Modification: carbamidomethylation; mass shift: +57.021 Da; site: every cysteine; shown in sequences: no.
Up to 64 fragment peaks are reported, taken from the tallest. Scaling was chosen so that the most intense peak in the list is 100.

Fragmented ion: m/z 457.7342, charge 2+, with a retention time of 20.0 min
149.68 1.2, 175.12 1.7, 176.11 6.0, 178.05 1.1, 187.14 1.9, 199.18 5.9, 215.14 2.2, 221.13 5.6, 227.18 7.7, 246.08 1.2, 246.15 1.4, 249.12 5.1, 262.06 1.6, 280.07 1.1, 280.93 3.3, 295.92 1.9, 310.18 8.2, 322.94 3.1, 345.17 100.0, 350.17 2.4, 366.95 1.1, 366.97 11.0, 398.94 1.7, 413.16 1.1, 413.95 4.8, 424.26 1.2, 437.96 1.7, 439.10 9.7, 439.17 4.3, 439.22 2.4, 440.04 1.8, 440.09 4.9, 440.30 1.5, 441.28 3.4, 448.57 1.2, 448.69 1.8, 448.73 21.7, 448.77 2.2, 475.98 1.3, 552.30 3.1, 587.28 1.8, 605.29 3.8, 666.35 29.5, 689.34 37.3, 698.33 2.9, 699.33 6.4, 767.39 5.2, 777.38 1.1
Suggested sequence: FTNLEYK
Est. probability: 0.99
Could also be: none close
Modified residues: none; Chemical formula: C43H63N9O13; Precursor error: -0.7 ppm; Share of listed intensity explained: 26%; Observed mass: 913.454 Da; Order not fixed by the main ion series: Y6-K7
Assigned peaks:
a2 221.13
b2 249.12
y2 310.18
y3 439.22
prec-H2O²⁺ 448.73
y4 552.30
b5-H2O 587.28
b5 605.29
y5 666.35
y6 767.39

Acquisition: The sample was taken from Staphylococcus aureus. Recorded for this sample: strain: USA300 JE2; material: cells; medium: tryptic soy agar with 100 mM MgCl2; time: 24 h growth; extract: streptavidin enrichment of probe-labelled proteins. Digested with trypsin. Instrument: LTQ Orbitrap, CID.